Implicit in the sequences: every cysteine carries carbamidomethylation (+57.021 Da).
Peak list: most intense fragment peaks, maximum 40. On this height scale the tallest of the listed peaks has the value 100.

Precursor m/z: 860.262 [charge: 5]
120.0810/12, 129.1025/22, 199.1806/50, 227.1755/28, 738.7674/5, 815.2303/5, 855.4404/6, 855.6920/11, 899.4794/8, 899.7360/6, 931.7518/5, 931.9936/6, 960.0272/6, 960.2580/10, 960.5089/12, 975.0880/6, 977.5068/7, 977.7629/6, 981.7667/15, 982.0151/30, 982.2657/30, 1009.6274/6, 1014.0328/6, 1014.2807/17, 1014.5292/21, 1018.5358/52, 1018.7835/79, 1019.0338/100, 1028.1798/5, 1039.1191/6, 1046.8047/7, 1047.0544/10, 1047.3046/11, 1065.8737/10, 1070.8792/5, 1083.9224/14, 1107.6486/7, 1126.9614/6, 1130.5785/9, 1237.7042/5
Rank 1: LLFSNESEKPTTNSYLMQHQESIIQLQKAGLVRKHTK
P(correct): 60%
Measured neutral mass: 4296.274 Da
Assignments:
120.0810/12 imm(F), 129.1025/22 y1-H2O+, 199.1806/50 a2+, 227.1755/28 b2+, 738.7674/5 y19+++, 815.2303/5 ?, 855.4404/6 ?, 855.6920/11 ?, 899.4794/8 ?, 899.7360/6 ?, 931.7518/5 ?, 931.9936/6 ?, 960.0272/6 ?, 960.2580/10 ?, 960.5089/12 ?, 975.0880/6 y17++, 977.5068/7 ?, 977.7629/6 ?, 981.7667/15 ?, 982.0151/30 ?, 982.2657/30 ?, 1009.6274/6 y9+, 1014.0328/6 ?, 1014.2807/17 ?, 1014.5292/21 ?, 1018.5358/52 ?, 1018.7835/79 ?, 1019.0338/100 ?, 1028.1798/5 ?, 1039.1191/6 y18++, 1046.8047/7 ?, 1047.0544/10 ?, 1047.3046/11 ?, 1065.8737/10 ?, 1070.8792/5 ?, 1083.9224/14 y28+++, 1107.6486/7 y19++, 1126.9614/6 ?, 1130.5785/9 ?, 1237.7042/5 ?

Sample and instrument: Taxonomy: Homo sapiens. The sample was digested using trypsin. Frag. method: HCD.